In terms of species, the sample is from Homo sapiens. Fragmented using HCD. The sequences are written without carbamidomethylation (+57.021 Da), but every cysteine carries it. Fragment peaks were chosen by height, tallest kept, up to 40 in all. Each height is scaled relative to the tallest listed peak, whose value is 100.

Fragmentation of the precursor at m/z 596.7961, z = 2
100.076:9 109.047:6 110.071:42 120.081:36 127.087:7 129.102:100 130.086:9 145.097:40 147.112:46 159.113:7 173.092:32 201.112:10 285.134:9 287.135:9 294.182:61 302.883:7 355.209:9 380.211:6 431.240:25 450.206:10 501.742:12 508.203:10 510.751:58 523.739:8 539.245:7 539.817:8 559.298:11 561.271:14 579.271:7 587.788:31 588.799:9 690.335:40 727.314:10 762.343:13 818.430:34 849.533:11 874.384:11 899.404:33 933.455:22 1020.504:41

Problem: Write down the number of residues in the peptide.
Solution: The peptide has 10 residues.

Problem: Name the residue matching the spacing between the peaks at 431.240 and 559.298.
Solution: The residue mass of glutamine (Q) is 128.059, which matches the gap of 128.058.

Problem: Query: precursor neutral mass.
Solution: (m/z − 1.00728) × 2 = 1191.578 Da.

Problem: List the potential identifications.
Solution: ATSDKMQHFK
Reliability: very strong, 99%

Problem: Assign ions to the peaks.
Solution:
- imm(H), 110.071
- imm(F), 120.081
- y1-H2O, 129.102
- y1-NH3, 130.086
- a2, 145.097
- y1, 147.112
- b2, 173.092
- HF internal, 285.134
- y2, 294.182
- y3, 431.240
- b8^2, 450.206
- y8-H2O^2, 501.742
- y8^2, 510.751
- b9^2, 523.739
- y4, 559.298
- y9^2, 561.271
- parent-H2O^2, 587.788
- y5, 690.335
- b7, 762.343
- y6, 818.430
- b8, 899.404
- y7, 933.455
- y8, 1020.504

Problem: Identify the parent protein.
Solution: Zinc finger protein 644 (ZNF644, Q9H582), residues 1005 to 1014.

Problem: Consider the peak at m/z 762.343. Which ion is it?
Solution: m/z 762.343 is b7: the first 7 residues (ATSDKMQ), charge 1+.

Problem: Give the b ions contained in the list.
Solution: b2, b7, b8 and b9.